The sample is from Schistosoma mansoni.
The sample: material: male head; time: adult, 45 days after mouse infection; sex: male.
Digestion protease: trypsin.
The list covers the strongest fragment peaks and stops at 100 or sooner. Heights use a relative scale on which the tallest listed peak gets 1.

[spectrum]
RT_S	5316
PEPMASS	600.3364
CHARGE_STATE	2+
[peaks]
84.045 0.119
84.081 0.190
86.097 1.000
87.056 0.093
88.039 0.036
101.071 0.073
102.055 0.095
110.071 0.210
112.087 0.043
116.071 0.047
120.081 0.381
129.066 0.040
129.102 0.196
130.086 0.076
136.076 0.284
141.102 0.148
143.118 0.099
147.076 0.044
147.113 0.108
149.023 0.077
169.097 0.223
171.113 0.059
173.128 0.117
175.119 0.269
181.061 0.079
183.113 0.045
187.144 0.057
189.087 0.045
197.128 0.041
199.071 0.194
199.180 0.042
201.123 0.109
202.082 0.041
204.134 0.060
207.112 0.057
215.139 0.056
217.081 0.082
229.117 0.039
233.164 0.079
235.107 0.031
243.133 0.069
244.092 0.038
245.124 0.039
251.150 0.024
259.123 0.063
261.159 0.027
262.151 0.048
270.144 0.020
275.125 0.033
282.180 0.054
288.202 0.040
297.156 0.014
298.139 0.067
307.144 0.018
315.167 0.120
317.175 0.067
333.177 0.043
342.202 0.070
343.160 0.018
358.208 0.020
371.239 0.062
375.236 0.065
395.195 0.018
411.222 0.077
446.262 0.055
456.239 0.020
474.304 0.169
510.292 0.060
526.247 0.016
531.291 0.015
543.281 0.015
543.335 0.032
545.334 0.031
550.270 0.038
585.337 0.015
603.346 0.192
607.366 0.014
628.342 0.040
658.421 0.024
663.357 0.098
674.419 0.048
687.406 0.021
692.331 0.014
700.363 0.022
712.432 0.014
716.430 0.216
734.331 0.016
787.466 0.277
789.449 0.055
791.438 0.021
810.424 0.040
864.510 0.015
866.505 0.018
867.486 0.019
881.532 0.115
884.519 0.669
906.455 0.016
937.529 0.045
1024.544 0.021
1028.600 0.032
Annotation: y1 (175.12), y2 (262.15), y3 (375.24), y4 (474.30), y5 (603.35), y6 (716.43), y7 (787.47), y8 (884.52), b2 (217.08), y2-NH3 (245.12), y3-NH3 (358.21), y5-H2O (585.34), y8-H2O (866.51), y8-NH3 (867.49), b2-H2O (199.07), b3-H2O (298.14), b4-H2O (395.20), a1 (102.06), a2 (189.09), internal-PA-CO (141.10), internal-PA (169.10), internal-IS-CO (173.13), internal-IS-H2O (183.11), internal-VP (197.13), internal-IS (201.12), internal-IE-CO (215.14), internal-EV (229.12), internal-IE (243.13), internal-PAI (282.18), internal-IEV (342.20), internal-PAIE (411.22), internal-PAIEV (510.29), imm(E-H2O) (84.05), imm(L/I) (86.10), imm(R-NH3) (112.09)
Rank 1: ESVPAIEVISR (prob. 0.99)
Molecular formula: C52H90N14O18
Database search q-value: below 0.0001
Observed mass: 1198.658 Da
Residues whose order the peaks leave open: E1-S2